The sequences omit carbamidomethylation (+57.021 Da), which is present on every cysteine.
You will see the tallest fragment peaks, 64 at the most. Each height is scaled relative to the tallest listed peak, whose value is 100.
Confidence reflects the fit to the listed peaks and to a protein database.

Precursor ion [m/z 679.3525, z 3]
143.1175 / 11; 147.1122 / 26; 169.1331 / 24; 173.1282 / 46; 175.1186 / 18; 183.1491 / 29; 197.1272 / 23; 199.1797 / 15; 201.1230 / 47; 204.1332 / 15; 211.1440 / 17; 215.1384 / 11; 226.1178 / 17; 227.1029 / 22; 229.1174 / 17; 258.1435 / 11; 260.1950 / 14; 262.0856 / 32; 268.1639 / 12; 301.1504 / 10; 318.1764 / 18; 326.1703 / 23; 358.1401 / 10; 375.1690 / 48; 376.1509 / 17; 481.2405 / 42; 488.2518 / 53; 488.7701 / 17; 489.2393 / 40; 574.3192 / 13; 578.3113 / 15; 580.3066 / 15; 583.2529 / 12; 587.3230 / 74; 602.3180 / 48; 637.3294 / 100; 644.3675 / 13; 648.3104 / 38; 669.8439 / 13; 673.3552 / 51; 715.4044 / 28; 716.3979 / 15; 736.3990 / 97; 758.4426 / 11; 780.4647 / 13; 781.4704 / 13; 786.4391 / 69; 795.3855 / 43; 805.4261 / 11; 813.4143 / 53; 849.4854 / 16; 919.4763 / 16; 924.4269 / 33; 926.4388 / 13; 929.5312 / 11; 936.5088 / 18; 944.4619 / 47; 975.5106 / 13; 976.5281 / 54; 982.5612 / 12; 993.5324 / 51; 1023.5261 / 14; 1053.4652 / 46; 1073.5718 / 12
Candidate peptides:
* NM[Oxidation]IIVPEMVGSIVGVYNGK | 0.90
Monoisotopic mass: 2035.0482 Da | Error: -6.2 ppm | Cleavages seen: 16 of 18 | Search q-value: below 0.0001 | Protein match: 40S ribosomal protein S15 (100113507, A0A7M7LL64) | Residues: 84-102 | Precursor neutral mass: 2035.036 Da
Assignments:
* 147.1122 = y1
* 169.1331 = internal VP-CO
* 173.1282 = internal SI-CO
* 197.1272 = internal VP
* 201.1230 = internal SI
* 204.1332 = y2
* 227.1029 = internal PE
* 258.1435 = internal GSI
* 262.0856 = b2
* 301.1504 = y3-NH3
* 318.1764 = y3
* 326.1703 = internal VPE
* 358.1401 = b3-NH3
* 375.1690 = b3
* 481.2405 = y4
* 488.2518 = b4
* 580.3066 = y5
* 587.3230 = b5
* 637.3294 = y6
* 673.3552 = precursor-H2O 3+
* 736.3990 = y7
* 813.4143 = b7
* 849.4854 = y8
* 919.4763 = y9-NH3
* 926.4388 = b8-H2O
* 936.5088 = y9
* 944.4619 = b8
* 975.5106 = y10-H2O
* 993.5324 = y10

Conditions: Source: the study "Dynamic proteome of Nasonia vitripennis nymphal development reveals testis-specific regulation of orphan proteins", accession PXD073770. Taxonomy: Nasonia vitripennis. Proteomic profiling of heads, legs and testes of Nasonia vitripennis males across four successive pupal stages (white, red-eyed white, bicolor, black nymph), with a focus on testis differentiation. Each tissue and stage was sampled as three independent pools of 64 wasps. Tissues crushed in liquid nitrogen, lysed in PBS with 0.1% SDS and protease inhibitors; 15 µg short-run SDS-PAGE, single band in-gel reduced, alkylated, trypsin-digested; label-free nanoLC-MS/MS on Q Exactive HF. Digestion of the proteins employed trypsin. Measured on Q Exactive HF.